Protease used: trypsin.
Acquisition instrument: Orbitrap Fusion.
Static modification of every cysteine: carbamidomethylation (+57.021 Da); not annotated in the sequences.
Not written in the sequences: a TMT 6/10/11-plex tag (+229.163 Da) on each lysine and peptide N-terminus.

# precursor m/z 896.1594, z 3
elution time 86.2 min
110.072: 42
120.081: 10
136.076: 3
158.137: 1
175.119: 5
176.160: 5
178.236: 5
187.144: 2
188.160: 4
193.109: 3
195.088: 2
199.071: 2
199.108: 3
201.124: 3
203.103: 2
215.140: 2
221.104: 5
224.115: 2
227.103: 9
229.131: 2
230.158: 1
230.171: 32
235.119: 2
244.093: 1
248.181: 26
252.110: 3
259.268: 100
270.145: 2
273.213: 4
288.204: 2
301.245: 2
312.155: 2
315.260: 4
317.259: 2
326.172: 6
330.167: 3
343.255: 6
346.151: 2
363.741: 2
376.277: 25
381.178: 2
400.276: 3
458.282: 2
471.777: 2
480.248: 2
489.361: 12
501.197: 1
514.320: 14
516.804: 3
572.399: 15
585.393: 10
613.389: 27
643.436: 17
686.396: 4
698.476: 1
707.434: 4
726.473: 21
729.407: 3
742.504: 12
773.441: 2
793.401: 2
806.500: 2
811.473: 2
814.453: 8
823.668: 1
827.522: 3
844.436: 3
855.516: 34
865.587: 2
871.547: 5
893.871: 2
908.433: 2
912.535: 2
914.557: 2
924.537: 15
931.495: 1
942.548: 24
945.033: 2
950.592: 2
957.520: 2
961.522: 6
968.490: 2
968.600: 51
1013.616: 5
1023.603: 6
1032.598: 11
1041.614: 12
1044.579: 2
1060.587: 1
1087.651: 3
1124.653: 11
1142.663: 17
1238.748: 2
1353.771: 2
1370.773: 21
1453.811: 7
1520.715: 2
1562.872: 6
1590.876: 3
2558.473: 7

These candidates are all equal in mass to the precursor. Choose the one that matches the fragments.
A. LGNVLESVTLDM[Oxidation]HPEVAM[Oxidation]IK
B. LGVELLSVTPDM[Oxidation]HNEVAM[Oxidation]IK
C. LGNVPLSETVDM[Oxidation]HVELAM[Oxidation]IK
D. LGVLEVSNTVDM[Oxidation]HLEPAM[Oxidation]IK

Result: A, LGNVLESVTLDM[Oxidation]HPEVAM[Oxidation]IK.

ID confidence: very high, 99%
Peak labels: H immonium (110.072) | internal TL-CO (187.144) | internal PE-CO (199.108) | internal VT (201.124) | internal TL (215.140) | internal PE (227.103) | whole tag (230.171) | internal HP (235.119) | internal LES-H2O (312.155) | a1 (315.260) | internal PEV (326.172) | internal LES (330.167) | b1 (343.255) | y1 (376.277) | b2 (400.276) | y2 (489.361) | b3 (514.320) | y7²⁺ (516.804) | y3-CH4SO (572.399) | a4 (585.393) | b4 (613.389) | y4-CH4SO (643.436) | a5 (698.476) | y4 (707.434) | b5 (726.473) | y5-CH4SO (742.504) | y5 (806.500) | a6 (827.522) | b6 (855.516) | y6-CH4SO (871.547) | a7 (914.557) | b7-H2O (924.537) | b7 (942.548) | y7-CH4SO (968.600) | a8 (1013.616) | b8-H2O (1023.603) | y7 (1032.598) | b8 (1041.614) | b9-H2O (1124.653) | b9 (1142.663) | b11 (1370.773) | b12-CH4SO (1453.811) | b13-CH4SO (1590.876)